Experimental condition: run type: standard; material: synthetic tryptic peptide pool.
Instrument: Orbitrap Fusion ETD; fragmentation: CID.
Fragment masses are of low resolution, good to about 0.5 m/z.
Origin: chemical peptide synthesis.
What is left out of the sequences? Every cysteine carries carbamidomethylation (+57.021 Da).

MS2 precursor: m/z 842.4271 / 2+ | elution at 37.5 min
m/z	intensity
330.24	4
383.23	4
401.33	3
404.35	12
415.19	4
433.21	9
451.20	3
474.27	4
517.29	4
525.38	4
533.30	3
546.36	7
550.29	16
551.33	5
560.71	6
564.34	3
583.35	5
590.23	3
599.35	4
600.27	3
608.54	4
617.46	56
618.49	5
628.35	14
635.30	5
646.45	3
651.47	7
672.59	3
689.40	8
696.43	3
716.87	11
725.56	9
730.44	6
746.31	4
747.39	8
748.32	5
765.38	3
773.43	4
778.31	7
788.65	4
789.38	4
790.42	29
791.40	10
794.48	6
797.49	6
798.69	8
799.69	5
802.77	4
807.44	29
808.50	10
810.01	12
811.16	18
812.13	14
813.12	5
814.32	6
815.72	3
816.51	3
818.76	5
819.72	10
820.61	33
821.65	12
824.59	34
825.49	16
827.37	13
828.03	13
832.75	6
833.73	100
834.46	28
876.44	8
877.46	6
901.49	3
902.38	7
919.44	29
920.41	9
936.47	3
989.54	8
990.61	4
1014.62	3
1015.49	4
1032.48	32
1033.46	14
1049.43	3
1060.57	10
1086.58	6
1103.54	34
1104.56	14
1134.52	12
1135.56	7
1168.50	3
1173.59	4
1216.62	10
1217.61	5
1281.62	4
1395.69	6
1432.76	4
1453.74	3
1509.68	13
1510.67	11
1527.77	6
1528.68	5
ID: SFSELALETRFNNR
Posterior probability: 99%
Modifications: none; Molecular formula: C73H114N22O24; Error: +1.2 ppm; Share of listed intensity explained: 48%; Backbone bonds with an ion: 10 of 13; Order taken from the database: S1-F2, S3-E4, T9-R10
Marked peaks: 833.73 -> p-H2O²⁺ | 617.46 -> y10²⁺ | 1103.54 -> y9-NH3 | 1032.48 -> y8-NH3 | 807.44 -> y6 | 919.44 -> y7-NH3 | 550.29 -> y4 | 1033.46 -> y8-NH3+i | 1104.56 -> y9-NH3+i | 1509.68 -> b13 | 1134.52 -> b10 | 1510.67 -> b13+i | 1216.62 -> y10-NH3 | 808.50 -> y6+i | 433.21 -> b4-H2O | 725.56 -> y12²⁺ | 920.41 -> y7-NH3+i | 689.40 -> y5-NH3 or b12-H2O²⁺ | 546.36 -> b5-H2O | 1135.56 -> b10+i | 1395.69 -> b12 | 730.44 -> b7-H2O | 1217.61 -> y10-NH3+i | 635.30 -> b6 | 551.33 -> y4+i | 1281.62 -> b11 | 1432.76 -> y12-NH3 | 789.38 -> y6-H2O | 1049.43 -> y8 | 936.47 -> y7 | 451.20 -> b4 | 564.34 -> b5 | 533.30 -> y4-NH3